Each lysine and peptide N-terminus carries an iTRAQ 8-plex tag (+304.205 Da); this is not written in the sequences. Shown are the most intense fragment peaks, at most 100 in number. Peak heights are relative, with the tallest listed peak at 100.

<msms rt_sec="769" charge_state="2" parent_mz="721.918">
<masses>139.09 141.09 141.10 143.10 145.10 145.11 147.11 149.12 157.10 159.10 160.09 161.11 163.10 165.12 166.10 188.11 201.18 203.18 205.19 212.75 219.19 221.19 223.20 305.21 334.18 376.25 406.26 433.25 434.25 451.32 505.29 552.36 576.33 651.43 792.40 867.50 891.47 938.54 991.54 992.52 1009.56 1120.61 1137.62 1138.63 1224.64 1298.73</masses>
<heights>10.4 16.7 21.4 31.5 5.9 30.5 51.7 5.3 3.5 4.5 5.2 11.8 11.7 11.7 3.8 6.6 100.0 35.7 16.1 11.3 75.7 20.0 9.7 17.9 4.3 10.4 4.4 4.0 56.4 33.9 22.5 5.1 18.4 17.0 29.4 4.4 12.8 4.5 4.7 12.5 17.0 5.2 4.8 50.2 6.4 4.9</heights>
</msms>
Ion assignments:
m/z 451.32: y1
m/z 552.36: y2
m/z 651.43: y3
m/z 867.50: y5
m/z 938.54: y6
m/z 1009.56: y7
m/z 434.25: b1
m/z 505.29: b2
m/z 576.33: b3
m/z 792.40: b5
m/z 891.47: b6
m/z 992.52: b7
m/z 406.26: a1
m/z 305.21: cleaved tag
Leading candidate: EAATDVTK, 0.99
Mods: only the fixed ones; Theoretical neutral mass: 1441.8238 Da; Matched intensity: 30%; Order not shown by the fragments: T4-D5

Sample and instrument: The specimen is from Acanthochromis polyacanthus. Sample conditions: material: whole brain; time: juvenile, 5 weeks old; extract: protein, tryptic peptides, SCX fractionated; mixed channels: control and elevated CO2 (short-term, long-term, inter-generational) for sensitive and tolerant parental phenotypes. The proteins underwent trypsin digestion. For these measurements the instrument was Q Exactive HF.